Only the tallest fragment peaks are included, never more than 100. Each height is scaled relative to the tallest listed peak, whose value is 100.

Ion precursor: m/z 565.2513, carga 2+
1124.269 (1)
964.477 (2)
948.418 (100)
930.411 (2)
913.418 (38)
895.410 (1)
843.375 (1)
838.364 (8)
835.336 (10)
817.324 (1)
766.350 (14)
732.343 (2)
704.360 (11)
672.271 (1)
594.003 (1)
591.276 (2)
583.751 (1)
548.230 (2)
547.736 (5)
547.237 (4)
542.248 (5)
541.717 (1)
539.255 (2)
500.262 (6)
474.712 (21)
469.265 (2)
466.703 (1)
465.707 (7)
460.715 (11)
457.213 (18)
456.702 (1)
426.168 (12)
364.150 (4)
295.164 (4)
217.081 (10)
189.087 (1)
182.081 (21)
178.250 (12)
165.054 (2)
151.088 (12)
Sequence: SEFGNHYLY 0.99
Calculated mass: 1128.4876 Da
Matched intensity: 70%
Protein: Splicing factor 3B subunit 3 (SF3B3, Q15393)
Protein positions: 351-359
Order not fixed by the main ion series: S1-E2, G4-H6
Peak assignments: 182.081 -> y1; 189.087 -> a2; 217.081 -> b2; 295.164 -> y2; 364.150 -> b3; 457.213 -> y7++; 465.707 -> b8-H2O++; 474.712 -> b8++; 672.271 -> b6; 766.350 -> y6; 817.324 -> b7-H2O; 835.336 -> b7; 913.418 -> y7; 930.411 -> b8-H2O; 948.418 -> b8

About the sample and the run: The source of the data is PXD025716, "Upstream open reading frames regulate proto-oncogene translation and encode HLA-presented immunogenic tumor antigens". Sample organism: Homo sapiens. The peptides went into the measurement without being digested by a protease. Fragmentation used: CID.